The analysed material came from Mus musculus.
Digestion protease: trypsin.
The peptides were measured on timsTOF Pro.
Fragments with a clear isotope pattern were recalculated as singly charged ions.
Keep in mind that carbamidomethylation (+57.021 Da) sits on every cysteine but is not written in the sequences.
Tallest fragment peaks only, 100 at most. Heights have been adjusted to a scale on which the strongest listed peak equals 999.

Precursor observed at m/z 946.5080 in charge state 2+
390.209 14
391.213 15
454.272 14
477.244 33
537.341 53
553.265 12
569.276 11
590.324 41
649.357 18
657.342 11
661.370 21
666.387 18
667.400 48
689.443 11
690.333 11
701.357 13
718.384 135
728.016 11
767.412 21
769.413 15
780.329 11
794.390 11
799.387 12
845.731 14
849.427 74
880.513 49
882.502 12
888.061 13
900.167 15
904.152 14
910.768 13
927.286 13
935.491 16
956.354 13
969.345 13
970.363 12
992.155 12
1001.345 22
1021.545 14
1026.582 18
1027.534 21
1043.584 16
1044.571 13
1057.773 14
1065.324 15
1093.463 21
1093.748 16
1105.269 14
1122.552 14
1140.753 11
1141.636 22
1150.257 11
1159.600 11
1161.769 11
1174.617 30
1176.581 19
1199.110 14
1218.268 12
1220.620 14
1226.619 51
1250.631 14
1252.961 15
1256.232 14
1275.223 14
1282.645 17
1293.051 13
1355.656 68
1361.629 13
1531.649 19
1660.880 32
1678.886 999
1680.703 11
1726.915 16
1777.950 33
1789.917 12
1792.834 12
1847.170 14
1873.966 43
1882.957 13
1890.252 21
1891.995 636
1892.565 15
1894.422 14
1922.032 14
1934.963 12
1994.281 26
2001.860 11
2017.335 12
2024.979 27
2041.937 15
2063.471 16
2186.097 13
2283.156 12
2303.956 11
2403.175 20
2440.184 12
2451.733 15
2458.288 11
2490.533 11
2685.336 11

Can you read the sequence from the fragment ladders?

The precursor at m/z 946.5080, charge 2+, has a neutral mass of 1891.001 Da.

From the C-terminus, the y series, with water plus one proton (19.018) as its origin:
y? 390.209: +371.191 = a gap that this step does not resolve
y? 477.244: +87.035 = S
y? 590.324: +113.080 = L/I
y? 661.370: +71.046 = A
y? 718.384: +57.014 = G
y? 849.427: +131.043 = M
y? 1226.619: +377.192 = a gap that this step does not resolve
y? 1355.656: +129.037 = E
y? 1678.886: +323.230 = a gap that this step does not resolve
y? 1777.950: +99.064 = V
Last y -> MH+ (whole peptide): 114.06 = N

b ladder from the N-terminus, baseline proton = 1.007:
b? 537.341: +536.334 = a gap that this step does not resolve
b? 666.387: +129.046 = E
b? 880.513: +214.126 = a gap, perhaps L/I + T
b? 1043.584: +163.071 = Y
b? 1174.617: +131.033 = M

From these steps alone: NV[323.230]E[214.126]YMGALS[371.191]. Each L may be isoleucine.

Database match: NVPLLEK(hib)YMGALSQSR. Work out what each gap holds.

323.230: PLL, 323.221 by calculation
214.126: K(hib), 214.132 by calculation
371.191: QSR, 371.192 by calculation
Peptide mass: 1890.987 Da (calculated).

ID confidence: good, 90%
Annotation: y_14 at 1678.886, parent at 1891.995, y_7 at 718.384, y_8 at 849.427, y_11 at 1355.656, b_5 at 537.341, y_10 at 1226.619, b_7 at 880.513, internal-PLLEK(hib) at 667.400, y_5 at 590.324, y_15 at 1777.950, y_4 at 477.244, y_14-H2O at 1660.880, b_9 at 1174.617, y_6 at 661.370, b_6-NH3 at 649.357, b_6 at 666.387, b_8 at 1043.584, y_3 at 390.209, y_7-NH3 at 701.357